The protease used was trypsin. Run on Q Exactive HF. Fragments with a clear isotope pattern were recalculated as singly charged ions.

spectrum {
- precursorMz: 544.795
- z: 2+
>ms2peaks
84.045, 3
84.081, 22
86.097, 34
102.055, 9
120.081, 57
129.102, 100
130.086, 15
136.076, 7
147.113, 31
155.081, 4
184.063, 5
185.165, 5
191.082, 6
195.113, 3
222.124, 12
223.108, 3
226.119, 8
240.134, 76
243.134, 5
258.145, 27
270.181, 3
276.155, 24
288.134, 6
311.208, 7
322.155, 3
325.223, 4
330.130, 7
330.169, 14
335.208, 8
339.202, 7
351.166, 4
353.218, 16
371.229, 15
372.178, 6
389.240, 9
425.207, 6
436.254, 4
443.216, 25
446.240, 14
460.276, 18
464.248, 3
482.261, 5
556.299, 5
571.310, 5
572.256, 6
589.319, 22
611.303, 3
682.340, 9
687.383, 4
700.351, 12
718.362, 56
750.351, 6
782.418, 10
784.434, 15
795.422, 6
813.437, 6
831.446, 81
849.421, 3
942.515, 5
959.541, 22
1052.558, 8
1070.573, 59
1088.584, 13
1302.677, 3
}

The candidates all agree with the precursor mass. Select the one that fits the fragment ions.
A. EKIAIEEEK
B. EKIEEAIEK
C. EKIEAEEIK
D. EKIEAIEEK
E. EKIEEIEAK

EKIEEAIEK, candidate B.

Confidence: 99%
Ion assignments: 147.113 y1, 276.155 y2, 389.240 y3, 460.276 y4, 589.319 y5, 718.362 y6, 831.446 y7, 959.541 y8, 258.145 b2, 371.229 b3, 700.351 b6, 813.437 b7, 129.102 y1-H2O, 130.086 y1-NH3, 571.310 y5-H2O, 942.515 y8-NH3, 240.134 b2-H2O, 353.218 b3-H2O, 482.261 b4-H2O, 611.303 b5-H2O, 682.340 b6-H2O, 795.422 b7-H2O, 102.055 a1, 1088.584 parent, 243.134 int IE, 330.130 int EEA, 372.178 int IEE, 443.216 int IEEA, 84.045 E-H2O immonium, 84.081 K-NH3 immonium, 86.097 L/I immonium